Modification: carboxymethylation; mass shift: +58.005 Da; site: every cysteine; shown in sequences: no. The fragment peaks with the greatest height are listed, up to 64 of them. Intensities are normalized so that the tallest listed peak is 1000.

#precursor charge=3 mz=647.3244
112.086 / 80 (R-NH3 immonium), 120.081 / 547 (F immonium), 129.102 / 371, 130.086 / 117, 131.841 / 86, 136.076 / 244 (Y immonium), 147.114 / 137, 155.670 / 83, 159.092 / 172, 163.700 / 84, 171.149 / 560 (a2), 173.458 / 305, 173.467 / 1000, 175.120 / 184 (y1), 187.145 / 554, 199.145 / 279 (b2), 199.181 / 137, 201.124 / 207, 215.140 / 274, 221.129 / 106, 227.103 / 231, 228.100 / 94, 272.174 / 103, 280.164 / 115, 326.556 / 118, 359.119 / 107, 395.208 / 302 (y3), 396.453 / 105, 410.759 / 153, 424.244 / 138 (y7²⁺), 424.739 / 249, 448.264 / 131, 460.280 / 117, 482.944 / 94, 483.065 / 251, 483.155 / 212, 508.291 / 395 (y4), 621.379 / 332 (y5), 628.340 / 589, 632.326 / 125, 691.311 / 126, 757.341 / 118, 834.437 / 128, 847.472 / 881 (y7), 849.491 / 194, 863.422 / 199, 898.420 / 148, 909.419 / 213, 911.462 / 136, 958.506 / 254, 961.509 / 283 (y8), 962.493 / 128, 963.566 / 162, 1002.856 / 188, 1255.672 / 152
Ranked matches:
  VVFTCQATANPEILGYR (prob. 90%)
PTMs: only the fixed ones | Chemical formula: C86H134N22O27S | Precursor mass error: +0.2 ppm | Explained intensity: 33% | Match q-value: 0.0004 | Organism: Homo sapiens | Order not fixed by the main ion series: F3-A9, P11-E12, G15-Y16

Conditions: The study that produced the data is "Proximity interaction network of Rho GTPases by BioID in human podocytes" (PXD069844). The sample was obtained from Homo sapiens. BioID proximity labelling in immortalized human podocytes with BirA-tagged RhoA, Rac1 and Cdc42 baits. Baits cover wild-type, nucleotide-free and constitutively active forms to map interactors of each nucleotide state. Experimental condition: material: immortalized podocytes, streptavidin pulldown; treatment: BioID bait Cdc42; genotype: wild type. Proteins were proteolysed with trypsin. Run on Orbitrap Fusion.